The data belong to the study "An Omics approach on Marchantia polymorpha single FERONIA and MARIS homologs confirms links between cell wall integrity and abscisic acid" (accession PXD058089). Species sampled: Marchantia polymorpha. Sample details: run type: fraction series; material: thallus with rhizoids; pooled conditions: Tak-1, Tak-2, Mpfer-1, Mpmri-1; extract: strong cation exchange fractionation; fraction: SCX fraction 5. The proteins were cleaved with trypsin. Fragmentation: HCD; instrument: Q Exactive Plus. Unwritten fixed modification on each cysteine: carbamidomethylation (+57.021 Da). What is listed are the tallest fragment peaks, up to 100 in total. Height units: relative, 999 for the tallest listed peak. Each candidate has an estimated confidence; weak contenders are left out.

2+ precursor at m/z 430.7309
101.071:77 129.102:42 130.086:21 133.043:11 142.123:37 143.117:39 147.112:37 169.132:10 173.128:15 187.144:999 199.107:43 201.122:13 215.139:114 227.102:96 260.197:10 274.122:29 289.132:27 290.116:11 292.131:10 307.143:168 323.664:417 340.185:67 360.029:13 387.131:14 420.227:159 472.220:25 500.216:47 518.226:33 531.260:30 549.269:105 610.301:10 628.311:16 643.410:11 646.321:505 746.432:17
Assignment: TIPELCK, 98%
Mods: only the fixed ones
Backbone bonds with an ion: 5 of 6
Neutral mass: 859.447 Da
Order not shown by the fragments: T1-I2
Peak labels:
| m/z | ion |
|---|---|
| 147.112 | y1 |
| 307.143 | y2 |
| 420.227 | y3 |
| 549.269 | y4 |
| 646.321 | y5 |
| 323.664 | y5 2+ |
| 215.139 | b2 |
| 129.102 | y1-H2O |
| 130.086 | y1-NH3 |
| 289.132 | y2-H2O |
| 290.116 | y2-NH3 |
| 531.260 | y4-H2O |
| 628.311 | y5-H2O |
| 187.144 | a2 |
| 199.107 | PE-CO internal |
| 227.102 | PE internal |
| 274.122 | LC internal |
| 340.185 | IPE internal |
| 500.216 | PELC internal |
| 133.043 | imm. C(cam) |